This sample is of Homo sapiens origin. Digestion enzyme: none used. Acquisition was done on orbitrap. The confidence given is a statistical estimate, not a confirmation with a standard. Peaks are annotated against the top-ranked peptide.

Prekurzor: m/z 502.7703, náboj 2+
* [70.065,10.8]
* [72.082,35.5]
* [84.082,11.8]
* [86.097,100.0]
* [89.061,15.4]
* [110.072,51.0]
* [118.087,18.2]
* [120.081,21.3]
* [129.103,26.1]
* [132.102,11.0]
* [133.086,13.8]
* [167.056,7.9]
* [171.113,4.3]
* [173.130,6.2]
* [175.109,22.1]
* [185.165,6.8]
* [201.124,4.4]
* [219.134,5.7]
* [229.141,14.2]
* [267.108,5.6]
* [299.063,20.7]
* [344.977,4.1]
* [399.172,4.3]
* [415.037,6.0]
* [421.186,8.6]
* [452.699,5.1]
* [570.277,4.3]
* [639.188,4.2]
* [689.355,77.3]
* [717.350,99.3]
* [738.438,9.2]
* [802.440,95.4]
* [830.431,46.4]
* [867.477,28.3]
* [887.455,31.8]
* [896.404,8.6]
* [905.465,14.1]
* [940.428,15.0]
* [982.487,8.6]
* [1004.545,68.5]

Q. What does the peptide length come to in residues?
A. The peptide has 8 residues.

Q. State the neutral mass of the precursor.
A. Multiplying (m/z − 1.00728) by 2 gives a neutral mass of 1003.526 Da.

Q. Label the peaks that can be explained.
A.
ion	m/z
imm(V)	72.082
imm(L/I)	86.097
imm(H)	110.072
y(1)	118.087
imm(F)	120.081
int. IG	171.113
y(2)	175.109
b(2)	267.108
b(4)	570.277
a(5)	689.355
b(5)	717.350
y(6)	738.438
a(6)	802.440
b(6)	830.431
y(7)	867.477
b(7)	887.455

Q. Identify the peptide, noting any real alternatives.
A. HERFFIGV, 99%

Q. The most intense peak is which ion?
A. m/z 86.097 is labelled imm(L/I), which refers to the immonium ion of leucine or isoleucine.

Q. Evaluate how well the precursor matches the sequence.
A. The computed m/z is 502.7693; the error is therefore +2.1 ppm.

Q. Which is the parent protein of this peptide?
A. FHF complex subunit HOOK interacting protein 2A (FHIP2A, Q5W0V3), residues 387 to 394.

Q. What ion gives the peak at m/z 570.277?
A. What appears at m/z 570.277 is b(4), namely the first 4 residues (HERF), charge 1+.